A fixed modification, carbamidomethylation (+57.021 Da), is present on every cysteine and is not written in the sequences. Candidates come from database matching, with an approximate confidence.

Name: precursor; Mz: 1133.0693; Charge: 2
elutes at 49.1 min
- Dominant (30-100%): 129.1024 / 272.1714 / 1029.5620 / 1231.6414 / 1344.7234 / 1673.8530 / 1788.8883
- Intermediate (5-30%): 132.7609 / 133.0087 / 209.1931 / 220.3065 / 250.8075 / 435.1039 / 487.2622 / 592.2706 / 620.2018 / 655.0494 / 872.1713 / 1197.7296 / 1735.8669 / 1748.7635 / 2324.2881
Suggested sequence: ANKYDGSGQIAMTTNLLSQPR, strong, 90%
Chemical formula: C95H157N29O33S | Precursor error: +0.9 ppm | Order taken from the database: A1-Y4, G6-Q9, A11-M12, T13-L17, S18-Q19, P20-R21
Matched peaks: y2 (272.1714) | y4 (487.2622) | b5 (592.2706) | y9 (1029.5620) | y11 (1231.6414) | y12 (1344.7234) | y16 (1673.8530) | y17 (1788.8883)

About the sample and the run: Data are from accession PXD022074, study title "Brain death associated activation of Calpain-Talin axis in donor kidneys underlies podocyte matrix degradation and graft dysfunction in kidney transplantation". The sample under study is from Homo sapiens. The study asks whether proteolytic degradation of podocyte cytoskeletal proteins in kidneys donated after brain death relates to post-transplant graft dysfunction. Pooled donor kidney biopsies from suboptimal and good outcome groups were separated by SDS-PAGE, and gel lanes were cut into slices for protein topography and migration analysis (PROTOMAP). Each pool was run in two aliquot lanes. Experimental condition: run type: fraction series; material: kidney cortex biopsy, pooled; fraction: gel slice 01. Digest: trypsin. The experiment used Q Exactive HF as its mass spectrometer.